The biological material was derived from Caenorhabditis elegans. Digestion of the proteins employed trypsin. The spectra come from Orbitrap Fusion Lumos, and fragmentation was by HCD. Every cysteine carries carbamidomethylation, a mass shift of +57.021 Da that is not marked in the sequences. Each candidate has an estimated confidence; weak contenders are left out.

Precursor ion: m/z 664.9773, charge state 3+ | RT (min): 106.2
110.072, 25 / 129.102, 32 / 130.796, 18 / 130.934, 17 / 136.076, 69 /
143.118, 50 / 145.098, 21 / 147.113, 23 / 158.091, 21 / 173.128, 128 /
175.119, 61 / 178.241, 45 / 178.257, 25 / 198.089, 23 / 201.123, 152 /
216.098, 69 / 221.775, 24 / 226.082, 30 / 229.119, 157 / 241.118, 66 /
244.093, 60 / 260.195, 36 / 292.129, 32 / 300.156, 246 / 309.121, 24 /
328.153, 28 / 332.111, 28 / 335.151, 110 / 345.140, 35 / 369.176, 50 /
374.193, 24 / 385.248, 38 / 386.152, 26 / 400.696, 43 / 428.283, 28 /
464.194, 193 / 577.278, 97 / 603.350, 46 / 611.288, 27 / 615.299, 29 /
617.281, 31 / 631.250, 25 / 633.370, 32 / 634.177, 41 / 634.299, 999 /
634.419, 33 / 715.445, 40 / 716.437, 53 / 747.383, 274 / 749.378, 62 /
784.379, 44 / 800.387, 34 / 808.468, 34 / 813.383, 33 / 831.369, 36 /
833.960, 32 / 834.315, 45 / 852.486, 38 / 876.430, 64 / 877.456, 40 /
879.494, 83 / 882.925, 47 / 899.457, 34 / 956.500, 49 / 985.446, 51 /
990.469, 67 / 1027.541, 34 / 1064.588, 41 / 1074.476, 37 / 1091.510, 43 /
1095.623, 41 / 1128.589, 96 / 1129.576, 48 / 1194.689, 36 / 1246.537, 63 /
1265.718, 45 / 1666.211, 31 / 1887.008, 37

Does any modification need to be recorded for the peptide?
The answer is no.

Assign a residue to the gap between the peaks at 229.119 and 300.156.
The gap equals 71.037 and corresponds to alanine (A), which has a residue mass of 71.037.

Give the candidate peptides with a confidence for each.
IDALSDESATNEIGIECR
How sure: almost certain, 99%

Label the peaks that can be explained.
158.091 y1-17
175.119 y1
198.089 TN-18 internal
201.123 a2
216.098 TN internal
226.082 NE-18 internal
229.119 b2
244.093 NE internal
300.156 b3
332.111 SDE internal
335.151 y2
345.140 TNE internal
374.193 y6^2
464.194 y3
577.278 y4
615.299 b6
634.299 y5
747.383 y6
831.369 b8
876.430 y7
985.446 b10-18
990.469 y8
1091.510 y9
1246.537 b12

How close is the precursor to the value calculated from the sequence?
Calculated m/z: 664.9775; error: -0.3 ppm.

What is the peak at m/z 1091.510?
m/z 1091.510: y9, the last 9 residues (TNEIGIECR), charge 1+.

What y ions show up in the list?
y1, y2, y3, y4, y5, y6, y7, y8 and y9.

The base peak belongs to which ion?
mz=634.299; ion=y5; description=the last 5 residues (GIECR), charge 1+